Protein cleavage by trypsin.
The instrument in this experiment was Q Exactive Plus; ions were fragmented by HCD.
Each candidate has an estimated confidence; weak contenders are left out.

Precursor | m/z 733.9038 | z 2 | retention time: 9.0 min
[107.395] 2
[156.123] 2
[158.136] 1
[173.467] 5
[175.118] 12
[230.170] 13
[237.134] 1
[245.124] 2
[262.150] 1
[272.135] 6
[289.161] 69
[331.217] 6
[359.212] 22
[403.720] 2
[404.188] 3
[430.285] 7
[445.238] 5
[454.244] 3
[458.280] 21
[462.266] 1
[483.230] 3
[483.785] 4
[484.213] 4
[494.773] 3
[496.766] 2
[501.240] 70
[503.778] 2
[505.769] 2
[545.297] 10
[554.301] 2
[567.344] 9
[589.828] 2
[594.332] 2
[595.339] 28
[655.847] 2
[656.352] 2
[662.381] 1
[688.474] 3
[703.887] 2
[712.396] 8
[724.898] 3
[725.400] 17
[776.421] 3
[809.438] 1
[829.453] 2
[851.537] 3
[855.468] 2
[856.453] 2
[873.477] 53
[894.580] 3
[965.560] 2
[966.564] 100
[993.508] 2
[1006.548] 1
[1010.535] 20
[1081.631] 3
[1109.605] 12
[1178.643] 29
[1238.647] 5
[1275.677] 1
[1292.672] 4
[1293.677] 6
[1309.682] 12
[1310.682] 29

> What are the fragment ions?
ion	m/z
y(1) +R	175.118
y(2) +N	289.161
y(3) +N[Deamidated]	404.188
y(4) +P	501.240
b(1) +[TMT6plex]-T	331.217
b(2) +K[TMT6plex]	688.474
b(3) +Y	851.537
b(4) +D	966.564
b(4) 2+	483.785
b(6) +PN[Deamidated]	1178.643
b(6) 2+	589.828
y(2)-NH3	272.135
y(4)-H2O	483.230
y(4)-NH3	484.213
p-H2O 2+	724.898
intact tag	230.170

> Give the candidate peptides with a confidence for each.
[TMT6plex]-TK[TMT6plex]YDPN[Deamidated]NR
Probability: 0.99

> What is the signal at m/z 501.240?
Ion y(4) is the peak at m/z 501.240: the last 4 residues (PNNR), charge 1+.

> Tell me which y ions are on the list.
y1, y2, y3 and y4.